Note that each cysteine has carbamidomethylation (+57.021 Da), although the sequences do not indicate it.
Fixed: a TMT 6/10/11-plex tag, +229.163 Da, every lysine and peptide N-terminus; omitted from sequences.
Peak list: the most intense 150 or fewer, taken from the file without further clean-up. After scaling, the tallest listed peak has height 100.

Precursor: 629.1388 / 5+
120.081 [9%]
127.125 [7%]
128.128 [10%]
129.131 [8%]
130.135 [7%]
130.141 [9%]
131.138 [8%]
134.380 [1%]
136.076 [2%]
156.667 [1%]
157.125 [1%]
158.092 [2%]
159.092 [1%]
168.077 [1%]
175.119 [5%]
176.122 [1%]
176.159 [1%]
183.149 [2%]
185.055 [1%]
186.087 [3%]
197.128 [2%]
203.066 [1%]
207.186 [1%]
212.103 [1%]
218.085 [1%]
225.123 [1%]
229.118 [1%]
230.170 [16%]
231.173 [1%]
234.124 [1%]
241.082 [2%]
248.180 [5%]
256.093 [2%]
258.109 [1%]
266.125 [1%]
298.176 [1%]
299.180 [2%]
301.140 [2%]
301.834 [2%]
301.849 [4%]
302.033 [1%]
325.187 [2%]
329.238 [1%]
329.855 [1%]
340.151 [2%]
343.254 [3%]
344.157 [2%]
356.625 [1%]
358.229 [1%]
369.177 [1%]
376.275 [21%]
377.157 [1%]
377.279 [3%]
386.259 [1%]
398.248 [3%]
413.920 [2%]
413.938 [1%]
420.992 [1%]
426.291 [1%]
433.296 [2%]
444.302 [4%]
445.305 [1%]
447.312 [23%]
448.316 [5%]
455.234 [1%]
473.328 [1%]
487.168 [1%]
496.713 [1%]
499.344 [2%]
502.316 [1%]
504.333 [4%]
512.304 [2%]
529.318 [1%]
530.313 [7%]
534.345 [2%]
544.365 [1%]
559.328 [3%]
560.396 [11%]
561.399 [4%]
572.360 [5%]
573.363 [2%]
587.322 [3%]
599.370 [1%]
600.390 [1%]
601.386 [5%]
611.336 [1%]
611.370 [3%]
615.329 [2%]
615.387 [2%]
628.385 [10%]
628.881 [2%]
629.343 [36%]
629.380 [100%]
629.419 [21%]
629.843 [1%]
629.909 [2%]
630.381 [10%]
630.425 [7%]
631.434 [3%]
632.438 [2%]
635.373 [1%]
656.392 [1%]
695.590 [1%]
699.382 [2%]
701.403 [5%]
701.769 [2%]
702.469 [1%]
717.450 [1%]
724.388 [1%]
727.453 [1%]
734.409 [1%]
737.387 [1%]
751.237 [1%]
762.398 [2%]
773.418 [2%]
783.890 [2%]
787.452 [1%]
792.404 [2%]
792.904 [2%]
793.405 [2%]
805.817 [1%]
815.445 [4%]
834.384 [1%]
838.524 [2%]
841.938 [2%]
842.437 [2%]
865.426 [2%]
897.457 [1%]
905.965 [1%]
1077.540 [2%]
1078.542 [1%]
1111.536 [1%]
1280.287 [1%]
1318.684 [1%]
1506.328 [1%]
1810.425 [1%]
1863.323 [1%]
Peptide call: LTQENFDLQHQVQELDSANAALAK - confident, 99%
Monoisotopic mass: 3140.6508 Da | Intensity explained: 36% | Bonds covered: 14 of 23 | Source protein: Paramyosin (A0A286QYA2) | Measured neutral mass: 3140.658 Da | Stretches of unproven order: F6-D7, L8-Q9, H10-Q11, E14-N19
Identified fragments: 376.28 is y1 +K, 447.31 is y2 +A, 560.40 is y3 +L, 702.47 is y5 +AA, 343.25 is b1 +L, 444.30 is b2 +T, 572.36 is b3 +Q, 701.40 is b4 +E, 815.45 is b5 +N, 1077.54 is b7 +FD, 1318.68 is b9 +LQ, 792.40 is b11++ +HQ, 841.94 is b12++ +V, 905.97 is b13++ +Q, 426.29 is b2-H2O, 783.89 is b11-NH3++, 897.46 is b13-NH3++, 544.37 is a3, 787.45 is a5, 344.16 is int SANA, 120.08 is F immonium, 230.17 is tag ion, 127.13 is tag reporter, 128.13 is tag reporter, 129.13 is tag reporter, 130.14 is tag reporter, 130.14 is tag reporter, 131.14 is tag reporter, 231.17 is tag ion 13C, 377.28 is y1 13C, 445.31 is b2 13C, 448.32 is y2 13C, 561.40 is y3 13C, 573.36 is b3 13C, 792.90 is b11++ 13C, 793.41 is b11++ 13C2, 842.44 is b12++ 13C, 1078.54 is b7 13C

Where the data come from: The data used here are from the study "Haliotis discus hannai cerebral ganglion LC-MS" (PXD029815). The sample derives from Haliotis discus hannai. The protease used was trypsin. MS2 spectra: HCD, acquired on LTQ FT.